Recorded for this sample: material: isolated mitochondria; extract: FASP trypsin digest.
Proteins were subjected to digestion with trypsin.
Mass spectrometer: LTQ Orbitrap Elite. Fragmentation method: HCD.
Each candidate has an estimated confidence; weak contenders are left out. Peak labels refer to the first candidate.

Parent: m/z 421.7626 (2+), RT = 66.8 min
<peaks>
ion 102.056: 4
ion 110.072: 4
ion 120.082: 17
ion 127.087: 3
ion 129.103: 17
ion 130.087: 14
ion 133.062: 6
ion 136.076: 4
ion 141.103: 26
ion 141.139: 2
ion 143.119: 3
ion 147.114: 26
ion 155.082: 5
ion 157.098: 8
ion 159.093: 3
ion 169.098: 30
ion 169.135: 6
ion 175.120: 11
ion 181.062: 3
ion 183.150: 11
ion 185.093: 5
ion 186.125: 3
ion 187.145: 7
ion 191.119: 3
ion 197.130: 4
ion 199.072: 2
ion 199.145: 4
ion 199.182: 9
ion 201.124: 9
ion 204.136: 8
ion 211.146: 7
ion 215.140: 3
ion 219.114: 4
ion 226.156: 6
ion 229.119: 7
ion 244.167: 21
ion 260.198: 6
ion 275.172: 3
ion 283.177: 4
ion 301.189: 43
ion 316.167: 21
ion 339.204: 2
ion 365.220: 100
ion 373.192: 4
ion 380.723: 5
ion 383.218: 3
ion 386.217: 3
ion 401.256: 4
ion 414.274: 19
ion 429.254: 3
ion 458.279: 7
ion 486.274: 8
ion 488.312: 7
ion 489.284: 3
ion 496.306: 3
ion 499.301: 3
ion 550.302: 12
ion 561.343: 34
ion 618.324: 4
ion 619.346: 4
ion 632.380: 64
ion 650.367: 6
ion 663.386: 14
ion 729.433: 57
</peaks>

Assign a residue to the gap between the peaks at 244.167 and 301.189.
Measured gap 57.022 versus residue mass 57.021: a match to glycine (G).

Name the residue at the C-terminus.
Lysine, i.e. K.

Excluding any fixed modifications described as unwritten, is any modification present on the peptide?
None.

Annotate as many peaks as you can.
  147.114 y1+
  244.167 y2+
  301.189 y3+
  414.274 y4+
  561.343 y5+
  632.380 y6+
  729.433 y7+
  365.220 y7++
  211.146 b2+
  429.254 b4+
  129.103 y1-H2O+
  130.087 y1-NH3+
  226.156 y2-H2O+
  283.177 y3-H2O+
  183.150 a2+
  401.256 a4+
  127.087 int GP-CO
  141.103 int PA-CO
  155.082 int GP
  169.098 int PA
  191.119 int AF-CO
  219.114 int AF
  316.167 int PAF
  486.274 int PAFIG
  120.082 Imm-F

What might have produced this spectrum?
1. IPAFIGPK - 0.99

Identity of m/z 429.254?
The peak at m/z 429.254 is b4+: the first 4 residues (IPAF), charge 1+.